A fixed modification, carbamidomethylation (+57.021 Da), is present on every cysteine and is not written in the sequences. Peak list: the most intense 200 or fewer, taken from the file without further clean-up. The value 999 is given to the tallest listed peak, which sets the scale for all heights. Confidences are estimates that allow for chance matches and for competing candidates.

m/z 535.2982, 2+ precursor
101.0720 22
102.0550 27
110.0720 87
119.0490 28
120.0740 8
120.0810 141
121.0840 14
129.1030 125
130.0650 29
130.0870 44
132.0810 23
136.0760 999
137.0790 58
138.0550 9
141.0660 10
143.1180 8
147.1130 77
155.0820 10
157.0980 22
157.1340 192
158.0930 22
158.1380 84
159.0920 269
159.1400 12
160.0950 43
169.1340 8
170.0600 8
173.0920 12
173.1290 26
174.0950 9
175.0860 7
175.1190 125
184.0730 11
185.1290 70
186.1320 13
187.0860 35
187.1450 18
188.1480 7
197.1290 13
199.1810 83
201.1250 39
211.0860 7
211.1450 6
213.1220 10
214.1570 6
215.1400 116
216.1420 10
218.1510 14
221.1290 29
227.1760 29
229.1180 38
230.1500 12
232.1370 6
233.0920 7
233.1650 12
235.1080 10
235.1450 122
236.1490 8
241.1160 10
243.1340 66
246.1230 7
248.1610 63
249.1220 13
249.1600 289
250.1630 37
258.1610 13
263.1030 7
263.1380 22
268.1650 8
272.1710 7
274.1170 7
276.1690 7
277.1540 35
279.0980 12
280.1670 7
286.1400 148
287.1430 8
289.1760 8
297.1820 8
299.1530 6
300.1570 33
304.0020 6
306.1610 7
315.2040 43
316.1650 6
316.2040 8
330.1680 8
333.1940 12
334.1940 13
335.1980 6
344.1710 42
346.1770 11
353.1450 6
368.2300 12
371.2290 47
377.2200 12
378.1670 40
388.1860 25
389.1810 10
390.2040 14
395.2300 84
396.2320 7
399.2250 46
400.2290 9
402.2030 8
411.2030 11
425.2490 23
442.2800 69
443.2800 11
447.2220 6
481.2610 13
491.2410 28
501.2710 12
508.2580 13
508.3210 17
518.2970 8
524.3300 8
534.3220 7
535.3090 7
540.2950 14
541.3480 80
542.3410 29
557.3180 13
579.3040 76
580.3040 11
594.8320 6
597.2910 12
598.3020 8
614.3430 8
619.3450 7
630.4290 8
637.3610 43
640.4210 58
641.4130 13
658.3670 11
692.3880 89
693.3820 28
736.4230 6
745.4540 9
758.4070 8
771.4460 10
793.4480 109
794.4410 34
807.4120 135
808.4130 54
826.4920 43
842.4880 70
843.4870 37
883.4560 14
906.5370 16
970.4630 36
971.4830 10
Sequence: no confident match
Precursor neutral mass: 1068.582 Da

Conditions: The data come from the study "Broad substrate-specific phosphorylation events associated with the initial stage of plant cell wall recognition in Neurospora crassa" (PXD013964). Organism: Neurospora crassa. Sample details: strain: FGSC 2489; genotype: wild type; medium: Vogel's salts, pre-grown on 2% sucrose; treatment: D-galacturonic acid + L-rhamnose; dose: 1 mM each; time: 2 minute. Digest: trypsin. These spectra were measured on Q Exactive.